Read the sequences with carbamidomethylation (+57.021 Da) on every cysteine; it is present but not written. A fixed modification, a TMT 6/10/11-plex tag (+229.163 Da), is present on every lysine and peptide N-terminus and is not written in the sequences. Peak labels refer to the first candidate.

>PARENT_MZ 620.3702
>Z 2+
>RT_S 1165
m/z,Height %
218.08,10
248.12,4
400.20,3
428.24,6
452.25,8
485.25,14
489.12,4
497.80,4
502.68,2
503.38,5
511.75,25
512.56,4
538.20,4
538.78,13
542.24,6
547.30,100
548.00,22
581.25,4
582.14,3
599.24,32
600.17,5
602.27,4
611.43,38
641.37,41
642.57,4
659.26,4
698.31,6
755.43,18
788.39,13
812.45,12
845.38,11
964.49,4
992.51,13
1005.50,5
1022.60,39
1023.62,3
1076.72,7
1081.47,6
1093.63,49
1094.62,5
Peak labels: 218.08: y2+ | 428.24: y4+ | 485.25: y5+ | 599.24: y6+ | 698.31: y7+ | 400.20: b2+ | 542.24: b4+ | 641.37: b5+ | 755.43: b6+ | 812.45: b7+ | 1022.60: b9+ | 1093.63: b10+ | 581.25: y6-H2O+ | 1005.50: b9-NH3+ | 1076.72: b10-NH3+ | 611.43: prec-H2O++ | 600.17: y6+ isotope | 642.57: b5+ isotope | 1023.62: b9+ isotope | 1094.62: b10+ isotope
Likeliest peptide: AVAAVNGPIAQ (firm)
Formula: C52[13C]4H95N14[15N]O16
Monoisotopic mass: 1238.7186 Da
Error: +5.9 ppm
Explained intensity: 55%
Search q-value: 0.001
Protein match: Enolase (eno, P0A6Q1)
Protein positions: 67-77
Stretches of unproven order: A1-V2, P8-I9

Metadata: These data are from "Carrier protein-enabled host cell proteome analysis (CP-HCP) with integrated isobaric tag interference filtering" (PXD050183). The sample was obtained from Escherichia coli. Digest: trypsin. Spectra were recorded on Orbitrap Fusion using CID fragmentation. The fragment scans are low resolution (about ±0.5 m/z).